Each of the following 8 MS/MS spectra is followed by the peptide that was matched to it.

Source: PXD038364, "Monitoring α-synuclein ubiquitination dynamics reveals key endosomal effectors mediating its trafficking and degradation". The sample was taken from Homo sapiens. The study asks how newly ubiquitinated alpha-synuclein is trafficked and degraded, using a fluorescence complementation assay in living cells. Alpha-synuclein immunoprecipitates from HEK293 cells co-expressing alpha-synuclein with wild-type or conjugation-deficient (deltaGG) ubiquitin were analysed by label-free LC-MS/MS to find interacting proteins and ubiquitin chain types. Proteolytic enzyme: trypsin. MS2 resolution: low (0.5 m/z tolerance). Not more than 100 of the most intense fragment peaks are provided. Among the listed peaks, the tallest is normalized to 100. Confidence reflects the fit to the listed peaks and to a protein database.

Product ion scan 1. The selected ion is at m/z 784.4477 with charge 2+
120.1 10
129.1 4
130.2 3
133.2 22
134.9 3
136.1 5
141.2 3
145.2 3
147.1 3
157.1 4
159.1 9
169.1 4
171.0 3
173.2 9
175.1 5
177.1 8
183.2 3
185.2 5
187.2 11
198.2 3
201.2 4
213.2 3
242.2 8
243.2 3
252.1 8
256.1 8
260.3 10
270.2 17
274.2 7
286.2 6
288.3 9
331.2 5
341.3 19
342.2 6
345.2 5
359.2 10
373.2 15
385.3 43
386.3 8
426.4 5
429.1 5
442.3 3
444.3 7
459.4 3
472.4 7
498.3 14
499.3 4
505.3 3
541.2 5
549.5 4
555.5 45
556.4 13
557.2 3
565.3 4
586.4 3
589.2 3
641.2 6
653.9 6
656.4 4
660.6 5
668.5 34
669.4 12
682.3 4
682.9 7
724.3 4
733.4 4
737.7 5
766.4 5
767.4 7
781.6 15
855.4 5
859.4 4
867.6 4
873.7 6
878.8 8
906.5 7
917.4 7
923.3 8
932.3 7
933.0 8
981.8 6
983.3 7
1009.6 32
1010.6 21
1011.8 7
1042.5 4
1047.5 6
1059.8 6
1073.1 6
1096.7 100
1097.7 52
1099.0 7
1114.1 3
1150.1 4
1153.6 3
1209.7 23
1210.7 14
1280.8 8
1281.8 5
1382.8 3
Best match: VSTALSC[+125.0477]LLGLPLR
How sure: strong
Peaks accounted for: 175.1 -> y1; 385.3 -> y3; 498.3 -> y4; 555.5 -> y5; 668.5 -> y6; 781.6 -> y7; 1009.6 -> y8; 1096.7 -> y9; 1209.7 -> y10; 187.2 -> b2; 359.2 -> b4; 472.4 -> b5; 169.1 -> b2-H2O; 341.3 -> b4-H2O; 159.1 -> a2; 260.3 -> a3; 331.2 -> a4; 444.3 -> a5; 270.2 -> b3-H2O or y2-H2O; 288.3 -> y2 or b3; 1280.8 -> y11 or b12; 386.3 -> y3 13C; 499.3 -> y4 13C; 556.4 -> y5 13C; 669.4 -> y6 13C; 1010.6 -> y8 13C; 1097.7 -> y9 13C; 1210.7 -> y10 13C

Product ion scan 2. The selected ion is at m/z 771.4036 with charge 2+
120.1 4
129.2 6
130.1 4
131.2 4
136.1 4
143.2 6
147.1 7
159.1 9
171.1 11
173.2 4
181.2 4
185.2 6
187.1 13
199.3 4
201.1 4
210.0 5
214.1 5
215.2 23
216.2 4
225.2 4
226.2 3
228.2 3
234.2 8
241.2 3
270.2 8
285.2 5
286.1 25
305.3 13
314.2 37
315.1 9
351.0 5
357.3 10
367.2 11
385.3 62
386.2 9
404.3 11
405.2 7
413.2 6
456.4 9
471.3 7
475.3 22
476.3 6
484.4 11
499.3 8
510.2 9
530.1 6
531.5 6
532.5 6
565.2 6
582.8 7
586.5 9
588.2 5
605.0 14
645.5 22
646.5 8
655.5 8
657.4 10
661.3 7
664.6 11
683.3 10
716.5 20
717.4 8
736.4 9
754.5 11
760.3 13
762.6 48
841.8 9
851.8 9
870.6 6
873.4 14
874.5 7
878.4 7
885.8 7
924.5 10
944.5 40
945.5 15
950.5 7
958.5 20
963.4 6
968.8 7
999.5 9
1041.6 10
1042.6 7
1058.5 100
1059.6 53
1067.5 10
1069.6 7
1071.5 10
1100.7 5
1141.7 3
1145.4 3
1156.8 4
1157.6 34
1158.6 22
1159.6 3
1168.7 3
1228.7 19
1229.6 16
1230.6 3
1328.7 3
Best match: VDVAVNC[+125.0477]AGIAVASK
How sure: strong
Peaks accounted for: 147.1 -> y1; 234.2 -> y2; 305.3 -> y3; 404.3 -> y4; 475.3 -> y5; 645.5 -> y7; 716.5 -> y8; 944.5 -> y9; 1058.5 -> y10; 1157.6 -> y11; 1228.7 -> y12; 664.6 -> y13^2+; 215.2 -> b2; 314.2 -> b3; 385.3 -> b4; 484.4 -> b5; 1067.5 -> b10; 129.2 -> y1-H2O; 1041.6 -> y10-NH3; 367.2 -> b4-H2O; 187.1 -> a2; 357.3 -> a4; 456.4 -> a5; 762.6 -> p-H2O^2+; 386.2 -> b4 13C; 476.3 -> y5 13C; 646.5 -> y7 13C; 717.4 -> y8 13C; 945.5 -> y9 13C; 1042.6 -> y10-NH3 13C; 1059.6 -> y10 13C; 1158.6 -> y11 13C; 1229.6 -> y12 13C

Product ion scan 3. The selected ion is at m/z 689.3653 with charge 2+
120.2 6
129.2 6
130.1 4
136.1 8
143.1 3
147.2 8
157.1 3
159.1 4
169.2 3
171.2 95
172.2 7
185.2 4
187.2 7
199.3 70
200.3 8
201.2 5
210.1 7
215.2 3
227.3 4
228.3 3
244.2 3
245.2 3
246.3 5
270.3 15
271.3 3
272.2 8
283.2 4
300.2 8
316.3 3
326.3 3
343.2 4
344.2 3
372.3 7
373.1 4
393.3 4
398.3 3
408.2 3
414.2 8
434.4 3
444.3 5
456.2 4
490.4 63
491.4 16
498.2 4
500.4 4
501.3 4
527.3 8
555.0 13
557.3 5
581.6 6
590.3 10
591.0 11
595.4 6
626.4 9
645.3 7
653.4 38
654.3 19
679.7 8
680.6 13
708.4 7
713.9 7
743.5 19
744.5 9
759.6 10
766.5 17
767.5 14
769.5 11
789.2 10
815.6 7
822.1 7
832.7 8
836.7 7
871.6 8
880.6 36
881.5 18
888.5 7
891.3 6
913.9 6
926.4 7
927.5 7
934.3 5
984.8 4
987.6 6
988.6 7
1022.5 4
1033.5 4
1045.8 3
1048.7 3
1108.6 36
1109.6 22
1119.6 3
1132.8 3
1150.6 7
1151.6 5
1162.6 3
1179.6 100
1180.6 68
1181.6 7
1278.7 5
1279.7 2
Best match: VVAC[+125.0477]NLYPFVK
How sure: strong
Peaks accounted for: 147.2 -> y1; 246.3 -> y2; 393.3 -> y3; 490.4 -> y4; 653.4 -> y5; 766.5 -> y6; 880.6 -> y7; 1108.6 -> y8; 555.0 -> y8^2+; 1179.6 -> y9; 590.3 -> y9^2+; 1278.7 -> y10; 199.3 -> b2; 270.3 -> b3; 498.2 -> b4; 888.5 -> b7; 1132.8 -> b9; 129.2 -> y1-H2O; 1162.6 -> y9-NH3; 595.4 -> b5-NH3; 708.4 -> b6-NH3; 171.2 -> a2; 680.6 -> p-H2O^2+; 120.2 -> imm(F); 136.1 -> imm(Y); 491.4 -> y4 13C; 654.3 -> y5 13C; 881.5 -> y7 13C; 1109.6 -> y8 13C; 1180.6 -> y9 13C; 1279.7 -> y10 13C

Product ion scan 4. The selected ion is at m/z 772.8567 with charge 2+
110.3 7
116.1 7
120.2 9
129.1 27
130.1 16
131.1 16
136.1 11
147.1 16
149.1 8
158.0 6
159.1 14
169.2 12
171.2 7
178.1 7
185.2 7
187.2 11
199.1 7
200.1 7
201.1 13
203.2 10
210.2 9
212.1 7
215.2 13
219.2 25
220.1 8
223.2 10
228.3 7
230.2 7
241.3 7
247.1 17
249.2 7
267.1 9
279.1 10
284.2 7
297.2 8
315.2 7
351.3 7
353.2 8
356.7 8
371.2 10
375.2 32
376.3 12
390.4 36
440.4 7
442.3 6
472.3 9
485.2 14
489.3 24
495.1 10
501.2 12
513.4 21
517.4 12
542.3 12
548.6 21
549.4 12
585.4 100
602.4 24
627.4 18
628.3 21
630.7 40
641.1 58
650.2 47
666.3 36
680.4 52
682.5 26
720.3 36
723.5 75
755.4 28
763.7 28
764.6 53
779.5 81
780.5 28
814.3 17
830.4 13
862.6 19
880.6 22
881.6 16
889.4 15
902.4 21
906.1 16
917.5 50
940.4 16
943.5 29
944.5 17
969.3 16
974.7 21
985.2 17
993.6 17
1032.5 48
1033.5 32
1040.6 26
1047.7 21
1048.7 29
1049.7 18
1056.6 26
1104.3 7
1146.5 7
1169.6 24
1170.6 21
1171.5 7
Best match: VFEHDSVELNC[+125.0477]K
How sure: strong
Peaks accounted for: 147.1 -> y1; 375.2 -> y2; 489.3 -> y3; 602.4 -> y4; 830.4 -> y6; 917.5 -> y7; 1032.5 -> y8; 1169.6 -> y9; 585.4 -> y9^2+; 650.2 -> y10^2+; 723.5 -> y11^2+; 247.1 -> b2; 376.3 -> b3; 513.4 -> b4; 628.3 -> b5; 814.3 -> b7; 943.5 -> b8; 1056.6 -> b9; 129.1 -> y1-H2O; 230.2 -> b2-NH3; 219.2 -> a2; 472.3 -> b8^2+ or y3-NH3; 110.3 -> imm(H); 120.2 -> imm(F); 944.5 -> b8 13C; 1033.5 -> y8 13C

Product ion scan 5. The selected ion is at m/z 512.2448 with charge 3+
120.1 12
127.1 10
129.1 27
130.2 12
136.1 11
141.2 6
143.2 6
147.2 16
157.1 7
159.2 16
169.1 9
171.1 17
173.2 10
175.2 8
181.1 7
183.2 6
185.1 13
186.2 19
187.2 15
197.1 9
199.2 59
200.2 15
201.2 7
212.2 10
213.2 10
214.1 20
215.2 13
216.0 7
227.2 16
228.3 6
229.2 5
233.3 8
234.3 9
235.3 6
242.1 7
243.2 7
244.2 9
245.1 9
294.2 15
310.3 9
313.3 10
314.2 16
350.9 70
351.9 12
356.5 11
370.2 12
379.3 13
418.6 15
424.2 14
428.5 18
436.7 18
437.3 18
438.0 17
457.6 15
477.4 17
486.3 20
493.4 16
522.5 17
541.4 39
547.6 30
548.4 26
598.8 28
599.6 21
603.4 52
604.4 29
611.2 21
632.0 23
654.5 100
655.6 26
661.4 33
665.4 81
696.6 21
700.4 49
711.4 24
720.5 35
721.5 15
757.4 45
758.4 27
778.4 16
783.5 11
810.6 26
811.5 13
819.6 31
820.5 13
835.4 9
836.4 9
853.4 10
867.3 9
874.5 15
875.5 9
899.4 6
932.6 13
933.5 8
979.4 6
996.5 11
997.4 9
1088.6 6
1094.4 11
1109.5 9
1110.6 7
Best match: KDYEEIGPSIC[+125.0477]R
How sure: strong
Peaks accounted for: 175.2 -> y1; 603.4 -> y4; 700.4 -> y5; 350.9 -> y5^2+; 757.4 -> y6; 244.2 -> b2; 665.4 -> b5; 778.4 -> b6; 835.4 -> b7; 418.6 -> b7^2+; 932.6 -> b8; 157.1 -> y1-H2O; 227.2 -> b2-NH3; 379.3 -> y6^2+ or a3; 136.1 -> imm(Y); 758.4 -> y6 13C; 933.5 -> b8 13C

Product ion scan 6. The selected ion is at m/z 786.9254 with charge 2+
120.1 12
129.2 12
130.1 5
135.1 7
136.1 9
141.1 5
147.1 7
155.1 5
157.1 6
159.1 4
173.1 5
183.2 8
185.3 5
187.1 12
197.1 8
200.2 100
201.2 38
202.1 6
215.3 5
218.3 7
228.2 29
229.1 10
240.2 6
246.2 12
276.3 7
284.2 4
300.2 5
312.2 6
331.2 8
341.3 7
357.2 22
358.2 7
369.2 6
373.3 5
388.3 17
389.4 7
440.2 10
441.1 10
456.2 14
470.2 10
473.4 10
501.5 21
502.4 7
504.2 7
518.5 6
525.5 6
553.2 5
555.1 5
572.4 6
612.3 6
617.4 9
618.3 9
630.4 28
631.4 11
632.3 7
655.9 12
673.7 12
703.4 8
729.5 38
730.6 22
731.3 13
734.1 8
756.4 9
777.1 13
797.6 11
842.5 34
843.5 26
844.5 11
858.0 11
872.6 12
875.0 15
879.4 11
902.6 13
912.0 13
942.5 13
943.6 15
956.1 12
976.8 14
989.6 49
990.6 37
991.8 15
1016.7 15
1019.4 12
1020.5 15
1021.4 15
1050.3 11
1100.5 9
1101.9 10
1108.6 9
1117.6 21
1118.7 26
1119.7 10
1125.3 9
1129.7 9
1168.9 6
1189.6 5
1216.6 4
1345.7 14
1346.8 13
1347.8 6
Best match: NIC[+125.0477]QFLVEIGLAK
How sure: strong
Peaks accounted for: 147.1 -> y1; 218.3 -> y2; 331.2 -> y3; 388.3 -> y4; 501.5 -> y5; 630.4 -> y6; 729.5 -> y7; 842.5 -> y8; 989.6 -> y9; 1117.6 -> y10; 1345.7 -> y11; 228.2 -> b2; 456.2 -> b3; 731.3 -> b5; 943.6 -> b7; 129.2 -> y1-H2O; 200.2 -> a2; 703.4 -> a5; 120.1 -> imm(F); 502.4 -> y5 13C; 631.4 -> y6 13C; 730.6 -> y7 13C; 990.6 -> y9 13C; 1346.8 -> y11 13C

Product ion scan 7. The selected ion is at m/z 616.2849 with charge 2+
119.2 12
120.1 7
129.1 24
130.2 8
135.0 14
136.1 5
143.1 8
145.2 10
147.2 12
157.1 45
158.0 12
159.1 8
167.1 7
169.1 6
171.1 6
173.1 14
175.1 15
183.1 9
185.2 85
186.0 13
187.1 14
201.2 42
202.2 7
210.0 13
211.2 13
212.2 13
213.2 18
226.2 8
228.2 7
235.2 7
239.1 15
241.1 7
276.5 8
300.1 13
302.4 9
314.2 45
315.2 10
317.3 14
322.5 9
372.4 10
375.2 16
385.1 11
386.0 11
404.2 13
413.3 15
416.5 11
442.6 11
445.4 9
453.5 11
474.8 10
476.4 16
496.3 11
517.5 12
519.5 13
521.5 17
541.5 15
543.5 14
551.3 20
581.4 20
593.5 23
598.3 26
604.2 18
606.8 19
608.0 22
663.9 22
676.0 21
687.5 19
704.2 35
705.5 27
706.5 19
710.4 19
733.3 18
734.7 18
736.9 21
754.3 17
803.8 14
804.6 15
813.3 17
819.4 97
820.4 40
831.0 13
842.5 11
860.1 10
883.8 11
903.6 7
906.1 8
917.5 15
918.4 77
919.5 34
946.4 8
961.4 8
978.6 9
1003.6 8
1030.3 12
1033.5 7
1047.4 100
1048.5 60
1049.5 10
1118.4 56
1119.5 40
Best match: IAEVDC[+125.0477]TAER
How sure: strong
Peaks accounted for: 175.1 -> y1; 375.2 -> y3; 476.4 -> y4; 704.2 -> y5; 819.4 -> y6; 918.4 -> y7; 1047.4 -> y8; 1118.4 -> y9; 185.2 -> b2; 314.2 -> b3; 413.3 -> b4; 167.1 -> b2-H2O; 157.1 -> a2 or y1-H2O; 820.4 -> y6 13C; 919.5 -> y7 13C; 1048.5 -> y8 13C; 1119.5 -> y9 13C

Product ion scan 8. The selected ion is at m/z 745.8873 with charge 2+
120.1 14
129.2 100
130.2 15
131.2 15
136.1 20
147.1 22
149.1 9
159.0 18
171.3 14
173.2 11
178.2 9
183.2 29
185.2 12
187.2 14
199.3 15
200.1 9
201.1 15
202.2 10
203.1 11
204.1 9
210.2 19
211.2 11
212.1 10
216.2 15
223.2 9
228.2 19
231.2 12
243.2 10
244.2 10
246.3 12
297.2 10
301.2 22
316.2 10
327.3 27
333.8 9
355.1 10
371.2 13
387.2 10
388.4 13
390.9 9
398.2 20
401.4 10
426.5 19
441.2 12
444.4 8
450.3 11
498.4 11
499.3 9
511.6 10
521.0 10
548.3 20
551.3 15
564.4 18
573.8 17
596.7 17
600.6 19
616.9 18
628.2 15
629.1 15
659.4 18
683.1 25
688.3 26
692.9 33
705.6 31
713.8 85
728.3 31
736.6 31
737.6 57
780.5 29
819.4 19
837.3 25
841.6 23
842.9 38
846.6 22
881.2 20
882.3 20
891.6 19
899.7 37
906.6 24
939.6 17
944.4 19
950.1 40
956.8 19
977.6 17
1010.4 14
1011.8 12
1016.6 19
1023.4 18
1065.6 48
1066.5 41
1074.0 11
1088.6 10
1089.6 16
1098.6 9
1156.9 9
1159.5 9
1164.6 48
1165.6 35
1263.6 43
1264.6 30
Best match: KVVVC[+125.0477]DNGTGFVK
How sure: strong
Peaks accounted for: 147.1 -> y1; 246.3 -> y2; 450.3 -> y4; 551.3 -> y5; 837.3 -> y8; 1065.6 -> y9; 1164.6 -> y10; 1263.6 -> y11; 228.2 -> b2; 327.3 -> b3; 426.5 -> b4; 1098.6 -> b10; 129.2 -> y1-H2O; 210.2 -> b2-H2O; 1023.4 -> b9-H2O; 398.2 -> a4; 736.6 -> p-H2O^2+; 120.1 -> imm(F); 1066.5 -> y9 13C; 1165.6 -> y10 13C; 1264.6 -> y11 13C